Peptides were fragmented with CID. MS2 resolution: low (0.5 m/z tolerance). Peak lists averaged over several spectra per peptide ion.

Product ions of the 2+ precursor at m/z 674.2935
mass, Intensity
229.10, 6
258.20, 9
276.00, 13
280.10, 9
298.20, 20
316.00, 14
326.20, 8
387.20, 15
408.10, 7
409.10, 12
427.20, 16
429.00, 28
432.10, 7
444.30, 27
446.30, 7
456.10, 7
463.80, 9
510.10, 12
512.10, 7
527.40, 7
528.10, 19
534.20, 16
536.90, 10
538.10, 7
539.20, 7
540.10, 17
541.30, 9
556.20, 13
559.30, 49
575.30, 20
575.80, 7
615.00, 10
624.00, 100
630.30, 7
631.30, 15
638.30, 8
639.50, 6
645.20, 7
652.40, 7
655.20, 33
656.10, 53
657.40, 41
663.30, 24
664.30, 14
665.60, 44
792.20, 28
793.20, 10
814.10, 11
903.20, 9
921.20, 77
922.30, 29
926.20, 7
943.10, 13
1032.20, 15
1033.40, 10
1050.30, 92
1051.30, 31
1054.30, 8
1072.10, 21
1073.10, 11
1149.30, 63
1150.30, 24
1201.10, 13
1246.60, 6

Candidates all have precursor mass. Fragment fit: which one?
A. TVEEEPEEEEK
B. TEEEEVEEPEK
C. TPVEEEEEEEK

Chosen: C (TPVEEEEEEEK). Counting the matched b and y ions gives 10 for A, 8 for B and 17 for C.

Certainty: 99%
Annotation:
276.00 y2+
534.20 y4+
663.30 y5+
792.20 y6+
921.20 y7+
1050.30 y8+
1149.30 y9+
575.30 y9++
1246.60 y10+
624.00 y10++
298.20 b3+
427.20 b4+
556.20 b5+
814.10 b7+
943.10 b8+
645.20 y5-H2O+
903.20 y7-H2O+
280.10 b3-H2O+
409.10 b4-H2O+
539.20 b5-NH3+
1054.30 b9-H2O+
665.60 p-H2O++
664.30 y5+ M+1
793.20 y6+ M+1
922.30 y7+ M+1
1051.30 y8+ M+1
1150.30 y9+ M+1